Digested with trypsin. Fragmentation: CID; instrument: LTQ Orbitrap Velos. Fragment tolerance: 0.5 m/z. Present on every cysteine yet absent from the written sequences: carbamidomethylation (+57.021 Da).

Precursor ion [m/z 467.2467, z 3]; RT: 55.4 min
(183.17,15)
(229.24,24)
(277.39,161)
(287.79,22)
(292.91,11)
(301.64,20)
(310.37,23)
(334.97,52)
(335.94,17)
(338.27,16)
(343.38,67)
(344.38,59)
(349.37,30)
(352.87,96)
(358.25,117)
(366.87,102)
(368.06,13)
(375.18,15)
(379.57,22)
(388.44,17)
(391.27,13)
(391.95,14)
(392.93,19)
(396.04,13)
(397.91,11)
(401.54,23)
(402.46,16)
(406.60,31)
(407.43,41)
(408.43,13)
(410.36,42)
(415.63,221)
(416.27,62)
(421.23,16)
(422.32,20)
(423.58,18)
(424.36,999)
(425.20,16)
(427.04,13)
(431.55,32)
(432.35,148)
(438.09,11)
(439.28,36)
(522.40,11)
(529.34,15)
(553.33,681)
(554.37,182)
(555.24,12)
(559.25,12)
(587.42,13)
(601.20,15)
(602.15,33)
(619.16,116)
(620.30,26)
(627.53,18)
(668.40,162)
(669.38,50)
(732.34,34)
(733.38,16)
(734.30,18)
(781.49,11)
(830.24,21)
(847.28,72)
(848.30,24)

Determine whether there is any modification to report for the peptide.
Negative.

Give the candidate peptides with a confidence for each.
CKDTNLDPLPVK (99%)

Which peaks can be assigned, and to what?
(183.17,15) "n/a"
(229.24,24) "n/a"
(277.39,161) "y5^2+"
(287.79,22) "n/a"
(292.91,11) "n/a"
(301.64,20) "n/a"
(310.37,23) "n/a"
(334.97,52) "n/a"
(335.94,17) "n/a"
(338.27,16) "n/a"
(343.38,67) "n/a"
(344.38,59) "n/a"
(349.37,30) "n/a"
(352.87,96) "n/a"
(358.25,117) "n/a"
(366.87,102) "b6^2+"
(368.06,13) "n/a"
(375.18,15) "n/a"
(379.57,22) "n/a"
(388.44,17) "n/a"
(391.27,13) "n/a"
(391.95,14) "n/a"
(392.93,19) "n/a"
(396.04,13) "n/a"
(397.91,11) "n/a"
(401.54,23) "n/a"
(402.46,16) "n/a"
(406.60,31) "n/a"
(407.43,41) "n/a"
(408.43,13) "n/a"
(410.36,42) "n/a"
(415.63,221) "b7-NH3^2+ or b7-H2O^2+"
(416.27,62) "n/a"
(421.23,16) "n/a"
(422.32,20) "n/a"
(423.58,18) "n/a"
(424.36,999) "b7^2+"
(425.20,16) "n/a"
(427.04,13) "n/a"
(431.55,32) "n/a"
(432.35,148) "n/a"
(438.09,11) "n/a"
(439.28,36) "n/a"
(522.40,11) "n/a"
(529.34,15) "n/a"
(553.33,681) "y5"
(554.37,182) "y5 isotope"
(555.24,12) "n/a"
(559.25,12) "n/a"
(587.42,13) "n/a"
(601.20,15) "n/a"
(602.15,33) "b5-NH3"
(619.16,116) "b5"
(620.30,26) "n/a"
(627.53,18) "n/a"
(668.40,162) "y6"
(669.38,50) "y6 isotope"
(732.34,34) "b6"
(733.38,16) "b6 isotope"
(734.30,18) "n/a"
(781.49,11) "n/a"
(830.24,21) "n/a"
(847.28,72) "b7"
(848.30,24) "b7 isotope"

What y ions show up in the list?
y5 and y6.

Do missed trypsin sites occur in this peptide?
The enzyme failed to cut after K2, giving a count of 1.

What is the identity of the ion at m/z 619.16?
m/z: 619.16 | Ion: b5 | Description: the first 5 residues (CKDTN), charge 1+